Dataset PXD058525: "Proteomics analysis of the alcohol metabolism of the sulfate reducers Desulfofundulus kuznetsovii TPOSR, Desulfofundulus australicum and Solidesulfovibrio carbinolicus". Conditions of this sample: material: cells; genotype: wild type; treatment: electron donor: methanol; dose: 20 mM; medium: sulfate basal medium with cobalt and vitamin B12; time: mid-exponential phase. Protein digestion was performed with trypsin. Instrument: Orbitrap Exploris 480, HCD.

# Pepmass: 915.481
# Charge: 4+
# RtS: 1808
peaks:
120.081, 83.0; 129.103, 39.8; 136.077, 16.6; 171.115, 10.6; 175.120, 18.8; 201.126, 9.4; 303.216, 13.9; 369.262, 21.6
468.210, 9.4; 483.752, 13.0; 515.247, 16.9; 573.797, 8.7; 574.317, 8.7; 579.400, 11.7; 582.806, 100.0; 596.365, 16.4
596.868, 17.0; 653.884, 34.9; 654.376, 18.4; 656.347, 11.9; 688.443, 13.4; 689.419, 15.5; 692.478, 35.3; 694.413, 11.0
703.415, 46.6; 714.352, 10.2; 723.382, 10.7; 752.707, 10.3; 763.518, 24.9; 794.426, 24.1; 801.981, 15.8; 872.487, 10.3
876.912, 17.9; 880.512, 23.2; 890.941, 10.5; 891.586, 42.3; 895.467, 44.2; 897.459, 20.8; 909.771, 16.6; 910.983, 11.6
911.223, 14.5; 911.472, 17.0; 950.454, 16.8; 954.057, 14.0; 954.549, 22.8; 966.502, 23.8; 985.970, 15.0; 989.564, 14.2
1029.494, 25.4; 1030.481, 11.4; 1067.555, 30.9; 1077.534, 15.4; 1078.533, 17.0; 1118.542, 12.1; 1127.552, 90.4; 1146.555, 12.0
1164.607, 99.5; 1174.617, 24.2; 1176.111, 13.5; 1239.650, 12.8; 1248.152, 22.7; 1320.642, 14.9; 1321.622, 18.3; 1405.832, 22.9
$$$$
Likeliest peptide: VIRPILAQKGDDVPVSAFAEN[Ammonia-loss]GSFPTATAQYEKR
Probability correct: 70%
Other candidates: -
Matched peaks:
ion	m/z
y1 +R	175.120
y2 +K	303.216
y5 +QYE	723.382
y6 +A	794.426
y7 +T	895.467
y8 +A	966.502
y8^2	483.752
y9 +T	1067.555
y10 +P	1164.607
y10^2	582.806
y11^2 +F	656.347
y16^2	876.912
y17^2 +F	950.454
y18^2 +A	985.970
y19^2 +S	1029.494
y21^2 +PV	1127.552
b3 +VIR	369.262
b5 +PI	579.400
b6 +L	692.478
b7 +A	763.518
b8 +Q	891.586
b11^2 +KGD	596.365
b12^2 +D	653.884
b13 +V	1405.832
b13^2	703.415
b17^2	880.512
b18^2 +F	954.057
b19^2 +A	989.564
b23^2	1174.617
b24^2 +F	1248.152
y10-H2O^2	573.797
y21-H2O^2	1118.542
b13-H2O^2	694.413
b24-NH3^2	1239.650
precursor-H2O^4	910.983
precursor-NH3^4	911.223
immonium F	120.081
immonium Y	136.077
b11^2 iso1	596.868
precursor-NH3^4 iso1	911.472